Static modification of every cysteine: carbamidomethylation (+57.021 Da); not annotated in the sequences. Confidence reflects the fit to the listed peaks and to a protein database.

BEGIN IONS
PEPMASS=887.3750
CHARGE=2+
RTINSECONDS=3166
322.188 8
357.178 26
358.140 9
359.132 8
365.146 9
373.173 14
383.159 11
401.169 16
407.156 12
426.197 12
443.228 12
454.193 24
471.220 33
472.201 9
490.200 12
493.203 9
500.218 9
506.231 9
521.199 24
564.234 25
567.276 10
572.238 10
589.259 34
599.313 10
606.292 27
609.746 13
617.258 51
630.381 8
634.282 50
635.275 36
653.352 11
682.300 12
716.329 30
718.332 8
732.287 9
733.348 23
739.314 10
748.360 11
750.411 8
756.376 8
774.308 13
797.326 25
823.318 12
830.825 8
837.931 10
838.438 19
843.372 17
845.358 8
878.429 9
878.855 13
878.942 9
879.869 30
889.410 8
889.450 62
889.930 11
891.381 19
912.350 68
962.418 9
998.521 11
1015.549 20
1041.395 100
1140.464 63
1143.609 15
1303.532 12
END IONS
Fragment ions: 322.188 -> y2 +FR; 567.276 -> y4 +NM; 682.300 -> y5 +D; 797.326 -> y6 +D; 912.350 -> y7 +D; 1041.395 -> y8 +E; 521.199 -> y8++; 1140.464 -> y9 +V; 1303.532 -> y10 +Y; 830.825 -> y13++ +NEN; 357.178 -> b3 +LNE; 471.220 -> b4 +N; 634.282 -> b5 +Y; 733.348 -> b6 +V; 454.193 -> b4-NH3; 617.258 -> b5-NH3; 716.329 -> b6-NH3; 845.358 -> b7-NH3; 443.228 -> a4; 606.292 -> a5; 878.855 -> precursor-NH3++; 407.156 -> ENY internal
Plausible peptides:
1. LNENYVEDDDNMFR (confident, 99%)
Modifications: none
Chemical formula: C74H108N20O29S
Calculated mass: 1772.7312 Da
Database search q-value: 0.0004
Precursor neutral mass: 1772.735 Da
Residues the ladder does not order: N2-E3, N11-M12, F13-R14

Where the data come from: Taxon: Adineta vaga. Sample conditions: material: whole animal soluble protein extract. Proteolysis was carried out with trypsin. The measurements were made on timsTOF Pro.